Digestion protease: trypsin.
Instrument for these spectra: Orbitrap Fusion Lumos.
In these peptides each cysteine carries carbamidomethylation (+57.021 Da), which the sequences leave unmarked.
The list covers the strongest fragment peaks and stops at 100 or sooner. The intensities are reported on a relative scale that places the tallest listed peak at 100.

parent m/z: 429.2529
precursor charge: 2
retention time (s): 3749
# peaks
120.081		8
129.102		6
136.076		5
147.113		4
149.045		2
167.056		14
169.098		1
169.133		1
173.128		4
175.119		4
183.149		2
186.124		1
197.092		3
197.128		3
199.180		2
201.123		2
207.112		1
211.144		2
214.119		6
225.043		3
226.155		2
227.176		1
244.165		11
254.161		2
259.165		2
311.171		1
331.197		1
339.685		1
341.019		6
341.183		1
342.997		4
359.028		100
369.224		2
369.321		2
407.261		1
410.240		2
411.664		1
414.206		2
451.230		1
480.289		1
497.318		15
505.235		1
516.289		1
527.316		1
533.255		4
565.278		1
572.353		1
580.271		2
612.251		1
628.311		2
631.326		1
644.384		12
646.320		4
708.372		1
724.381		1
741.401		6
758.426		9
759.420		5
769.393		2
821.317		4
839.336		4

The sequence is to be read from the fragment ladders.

A neutral mass of 856.491 Da follows from the precursor at m/z 429.2529 with charge 2+.

Take water plus a proton (19.018) as the start and read the y series from the C-terminus:
y1 147.113: +128.095 = K
y2 244.165: +97.052 = P
y4 497.318: +253.153 = a gap consistent with P + R
y5 644.384: +147.066 = F
y6 758.426: +114.042 = N
Interval from the last y ion to the full peptide (MH+): 99.07 = V

Putting the steps together: VNF(253.153 Da)PK. This is not a full sequence.

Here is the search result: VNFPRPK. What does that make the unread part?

PR weighs 253.154, for the gap of 253.153.
Peptide mass: 856.492 Da (calculated).

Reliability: almost certain
Peak labels: immonium F (120.081); y1-H2O (129.102); y1 (147.113); a2 (186.124); b2-NH3 (197.092); b2 (214.119); y2-H2O (226.155); y2 (244.165); y4-NH3 (480.289); y4 (497.318); y5 (644.384); y6-NH3 (741.401); y6 (758.426)